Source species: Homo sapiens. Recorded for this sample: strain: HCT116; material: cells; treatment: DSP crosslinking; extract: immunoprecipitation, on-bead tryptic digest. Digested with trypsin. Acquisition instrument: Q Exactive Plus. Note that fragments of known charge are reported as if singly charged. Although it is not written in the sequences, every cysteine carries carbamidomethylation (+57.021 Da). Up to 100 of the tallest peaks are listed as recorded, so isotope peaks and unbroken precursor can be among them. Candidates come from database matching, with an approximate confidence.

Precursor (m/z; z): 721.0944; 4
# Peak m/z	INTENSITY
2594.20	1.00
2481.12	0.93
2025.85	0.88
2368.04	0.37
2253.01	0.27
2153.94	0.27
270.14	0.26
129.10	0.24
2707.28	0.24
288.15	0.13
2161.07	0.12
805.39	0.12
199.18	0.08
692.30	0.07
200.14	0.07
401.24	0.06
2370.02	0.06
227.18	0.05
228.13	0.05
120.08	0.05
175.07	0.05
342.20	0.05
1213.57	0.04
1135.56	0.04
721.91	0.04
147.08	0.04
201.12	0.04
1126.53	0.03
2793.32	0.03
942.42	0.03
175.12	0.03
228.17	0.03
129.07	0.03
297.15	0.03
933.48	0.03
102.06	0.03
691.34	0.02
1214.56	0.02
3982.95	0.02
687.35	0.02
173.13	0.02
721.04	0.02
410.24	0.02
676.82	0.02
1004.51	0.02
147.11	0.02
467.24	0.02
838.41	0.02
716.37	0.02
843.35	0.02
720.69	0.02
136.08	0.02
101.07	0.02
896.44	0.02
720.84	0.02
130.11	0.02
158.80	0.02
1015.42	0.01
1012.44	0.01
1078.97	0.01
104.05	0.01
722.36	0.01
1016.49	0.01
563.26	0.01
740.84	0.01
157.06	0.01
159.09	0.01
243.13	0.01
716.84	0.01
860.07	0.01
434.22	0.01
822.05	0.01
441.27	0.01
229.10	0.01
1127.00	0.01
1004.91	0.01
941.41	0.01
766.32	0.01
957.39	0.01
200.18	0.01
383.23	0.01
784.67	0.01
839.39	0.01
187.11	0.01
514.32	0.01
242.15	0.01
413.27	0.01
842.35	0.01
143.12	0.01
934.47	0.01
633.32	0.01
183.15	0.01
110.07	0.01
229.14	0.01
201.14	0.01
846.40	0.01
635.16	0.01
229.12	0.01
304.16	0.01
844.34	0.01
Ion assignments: [(102.06, "immonium E"), (104.05, "immonium M"), (147.08, "a2"), (157.06, "b2-H2O"), (159.09, "immonium W"), (173.13, "int(SI-CO)"), (175.07, "b2"), (175.12, "y1"), (199.18, "int(IL-CO)"), (200.14, "int(AK)"), (200.18, "int(IL-CO) 13C"), (201.12, "int(SI)"), (201.14, "int(AK) 13C"), (227.18, "int(IL)"), (228.17, "int(VK)"), (229.12, "int(LD)"), (243.13, "int(LE)"), (270.14, "b3-H2O"), (288.15, "b3"), (342.20, "int(LLD)"), (383.23, "b4-H2O"), (401.24, "b4"), (434.22, "y3"), (441.27, "int(LLDV)"), (467.24, "y7^2"), (514.32, "b5"), (563.26, "y4"), (692.30, "y5"), (716.84, "p-NH3^4"), (740.84, "y12^2"), (805.39, "y6"), (933.48, "y7"), (1004.51, "y8"), (1004.91, "y16-NH3^2"), (1127.00, "y18^2"), (1135.56, "y9"), (2025.85, "y16"), (2153.94, "y17"), (2253.01, "y18"), (2368.04, "y19"), (2481.12, "y20"), (2594.20, "y21")]
Putative peptide: SSILLDVKPW[Dioxidation]DDETDMAKLEECVR
How sure: 0.80
Other contenders: none of these [0.20]